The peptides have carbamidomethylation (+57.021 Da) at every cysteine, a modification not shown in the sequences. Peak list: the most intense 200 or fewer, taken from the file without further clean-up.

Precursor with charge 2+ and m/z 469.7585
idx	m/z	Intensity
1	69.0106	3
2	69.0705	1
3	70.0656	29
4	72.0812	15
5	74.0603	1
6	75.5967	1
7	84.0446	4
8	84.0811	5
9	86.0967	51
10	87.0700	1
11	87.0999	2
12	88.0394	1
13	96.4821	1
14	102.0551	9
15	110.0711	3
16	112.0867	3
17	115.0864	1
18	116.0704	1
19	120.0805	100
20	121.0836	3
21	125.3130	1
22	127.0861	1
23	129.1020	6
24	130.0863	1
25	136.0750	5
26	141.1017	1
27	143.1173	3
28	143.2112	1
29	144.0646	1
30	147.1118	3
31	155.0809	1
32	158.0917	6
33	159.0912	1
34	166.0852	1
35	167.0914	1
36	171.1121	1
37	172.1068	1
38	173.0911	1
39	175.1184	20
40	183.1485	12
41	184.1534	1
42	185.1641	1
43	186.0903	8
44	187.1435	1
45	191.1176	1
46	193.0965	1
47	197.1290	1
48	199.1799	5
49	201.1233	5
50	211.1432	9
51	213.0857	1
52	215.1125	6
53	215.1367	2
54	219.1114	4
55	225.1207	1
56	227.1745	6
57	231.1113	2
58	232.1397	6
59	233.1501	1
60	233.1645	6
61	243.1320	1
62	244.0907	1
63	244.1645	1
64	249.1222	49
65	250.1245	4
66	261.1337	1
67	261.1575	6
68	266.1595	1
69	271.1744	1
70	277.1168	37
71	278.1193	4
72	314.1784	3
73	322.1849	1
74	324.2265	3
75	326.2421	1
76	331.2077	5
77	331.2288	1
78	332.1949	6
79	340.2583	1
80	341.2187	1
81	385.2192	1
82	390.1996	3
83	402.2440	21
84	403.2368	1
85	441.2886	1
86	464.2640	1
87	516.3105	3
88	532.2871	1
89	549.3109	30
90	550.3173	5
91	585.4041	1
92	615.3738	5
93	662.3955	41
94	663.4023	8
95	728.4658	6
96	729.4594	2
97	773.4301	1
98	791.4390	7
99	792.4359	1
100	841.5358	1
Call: FELFAVGR
Confidence: firm
PTMs: none; Source protein: lysine--tRNA ligase (PTTT1_LOCUS4460, A0A8J9SVP0); Protein positions: 310-317; Organism: Phaeodactylum tricornutum; Observed mass: 937.502 Da; Stretches of unproven order: none
What each peak is: Imm-V = 72.0812, Imm-E-H2O = 84.0446, Imm-L/I = 86.0967, Imm-L/I M+1 = 87.0999, Imm-E = 102.0551, Imm-R-NH3 = 112.0867, Imm-F = 120.0805, Imm-F M+1 = 121.0836, internal-AV-CO = 143.1173, y1-NH3 = 158.0917, internal-AV = 171.1121, y1 = 175.1184, internal-FA-CO = 191.1176, y2-NH3 = 215.1125, internal-EL-CO = 215.1367, internal-FA = 219.1114, internal-EL-H2O = 225.1207, y2 = 232.1397, internal-LF-CO = 233.1645, internal-EL = 243.1320, a2 = 249.1222, a2 M+1 = 250.1245, internal-LF = 261.1575, b2 = 277.1168, b2 M+1 = 278.1193, y3-NH3 = 314.1784, y3 = 331.2077, internal-LFA = 332.1949, y4-NH3 = 385.2192, b3 = 390.1996, y4 = 402.2440, y5-NH3 = 532.2871, y5 = 549.3109, y5 M+1 = 550.3173, y6 = 662.3955, y6 M+1 = 663.4023, y7-H2O = 773.4301, y7 = 791.4390, y7 M+1 = 792.4359

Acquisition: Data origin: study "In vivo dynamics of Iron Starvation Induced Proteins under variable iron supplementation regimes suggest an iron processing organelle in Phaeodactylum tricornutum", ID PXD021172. Taxon: Phaeodactylum tricornutum. Sample details: material: cells. Protease for the digest: trypsin. Data were collected on Q Exactive Plus.